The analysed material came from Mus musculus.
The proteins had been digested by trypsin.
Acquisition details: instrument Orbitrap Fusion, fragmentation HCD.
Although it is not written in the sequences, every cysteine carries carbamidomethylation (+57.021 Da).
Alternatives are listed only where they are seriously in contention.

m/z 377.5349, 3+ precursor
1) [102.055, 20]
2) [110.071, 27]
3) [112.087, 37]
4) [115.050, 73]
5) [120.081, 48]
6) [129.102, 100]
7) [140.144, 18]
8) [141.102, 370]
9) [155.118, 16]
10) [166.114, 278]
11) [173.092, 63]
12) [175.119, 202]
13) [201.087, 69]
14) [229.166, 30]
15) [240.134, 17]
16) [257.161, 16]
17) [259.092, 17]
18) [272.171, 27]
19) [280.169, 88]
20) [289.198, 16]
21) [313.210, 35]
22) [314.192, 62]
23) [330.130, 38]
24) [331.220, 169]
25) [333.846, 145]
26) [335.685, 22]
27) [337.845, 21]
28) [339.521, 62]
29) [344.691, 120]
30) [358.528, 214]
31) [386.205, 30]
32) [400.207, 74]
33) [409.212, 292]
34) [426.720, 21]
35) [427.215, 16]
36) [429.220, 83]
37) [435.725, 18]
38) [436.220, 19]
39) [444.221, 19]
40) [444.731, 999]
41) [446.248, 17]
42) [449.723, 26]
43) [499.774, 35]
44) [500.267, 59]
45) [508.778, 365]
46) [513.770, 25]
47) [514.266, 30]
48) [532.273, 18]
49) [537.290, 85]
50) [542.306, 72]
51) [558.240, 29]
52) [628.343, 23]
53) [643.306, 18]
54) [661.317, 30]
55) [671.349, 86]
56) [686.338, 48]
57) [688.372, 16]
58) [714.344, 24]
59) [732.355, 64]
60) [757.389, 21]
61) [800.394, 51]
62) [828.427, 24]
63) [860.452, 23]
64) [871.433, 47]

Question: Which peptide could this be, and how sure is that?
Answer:
1) K[+114.0429]AEELDRR [confident]

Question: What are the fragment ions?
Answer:
imm(E) 102.055
imm(R-NH3) 112.087
y2++ 166.114
int. AE-CO 173.092
y1 175.119
int. AE 201.087
int. EE 259.092
y4++ 280.169
y2-H2O 313.210
y2-NH3 314.192
int. AEE 330.130
y2 331.220
y5-H2O++ 335.685
y5++ 344.691
y6-H2O++ 400.207
y6++ 409.212
y3-NH3 429.220
y7-H2O++ 435.725
y7-NH3++ 436.220
y7++ 444.731
y3 446.248
int. ELDR 514.266
y4-NH3 542.306
y5-NH3 671.349
y5 688.372
y7-NH3 871.433

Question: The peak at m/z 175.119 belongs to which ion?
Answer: It is y1 at m/z 175.119: the last residue (R), charge 1+.

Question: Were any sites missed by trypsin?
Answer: missed=1; after R7.

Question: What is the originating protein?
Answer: Secretory carrier-associated membrane protein 3 (Scamp3, O35609), residues 111 to 118; number of other genes with the same peptide: 1.